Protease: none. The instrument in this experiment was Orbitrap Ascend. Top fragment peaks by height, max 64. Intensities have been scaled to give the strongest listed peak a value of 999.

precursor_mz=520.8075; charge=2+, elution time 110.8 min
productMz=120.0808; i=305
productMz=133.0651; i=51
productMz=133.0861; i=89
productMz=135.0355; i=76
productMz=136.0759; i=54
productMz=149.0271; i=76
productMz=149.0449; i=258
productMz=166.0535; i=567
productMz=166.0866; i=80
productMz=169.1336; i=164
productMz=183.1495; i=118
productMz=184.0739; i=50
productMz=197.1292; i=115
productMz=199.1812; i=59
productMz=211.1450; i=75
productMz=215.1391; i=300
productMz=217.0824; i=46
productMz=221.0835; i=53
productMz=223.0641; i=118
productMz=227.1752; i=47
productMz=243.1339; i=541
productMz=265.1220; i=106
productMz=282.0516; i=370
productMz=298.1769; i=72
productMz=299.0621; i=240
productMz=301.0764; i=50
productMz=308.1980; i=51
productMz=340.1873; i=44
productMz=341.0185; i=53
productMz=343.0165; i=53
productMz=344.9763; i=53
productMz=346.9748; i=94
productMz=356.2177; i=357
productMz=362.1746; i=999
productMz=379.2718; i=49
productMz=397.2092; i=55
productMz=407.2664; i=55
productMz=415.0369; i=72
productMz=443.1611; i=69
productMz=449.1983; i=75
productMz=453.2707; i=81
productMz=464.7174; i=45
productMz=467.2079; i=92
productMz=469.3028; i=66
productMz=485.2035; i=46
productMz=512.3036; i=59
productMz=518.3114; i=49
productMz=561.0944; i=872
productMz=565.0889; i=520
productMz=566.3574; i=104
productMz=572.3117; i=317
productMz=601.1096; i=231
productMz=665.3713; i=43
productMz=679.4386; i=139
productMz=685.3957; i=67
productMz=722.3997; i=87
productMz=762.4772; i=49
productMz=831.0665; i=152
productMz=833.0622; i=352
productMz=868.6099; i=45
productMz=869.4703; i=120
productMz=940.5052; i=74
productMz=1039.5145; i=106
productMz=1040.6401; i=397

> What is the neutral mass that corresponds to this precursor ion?
By the relation M = (m/z − 1.00728) × 2, M is 1039.600 Da.

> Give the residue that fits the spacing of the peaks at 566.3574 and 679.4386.
Subtraction gives 113.0812, which matches the residue mass of leucine or isoleucine (L/I) (113.0841).

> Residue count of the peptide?
The peptide has 9 residues.

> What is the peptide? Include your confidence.
- IEILPLPVM[Oxidation]: confident

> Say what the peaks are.
166.0535 = y1; 265.1220 = y2; 362.1746 = y3; 572.3117 = y5; 685.3957 = y6; 243.1339 = b2; 356.2177 = b3; 469.3028 = b4; 566.3574 = b5; 679.4386 = b6; 298.1769 = y3-CH4SO; 215.1391 = a2; 308.1980 = int PLP; 407.2664 = int PLPV; 453.2707 = int EILP

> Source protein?
Protein OS-9 (OS9, Q13438), residues 43 to 51.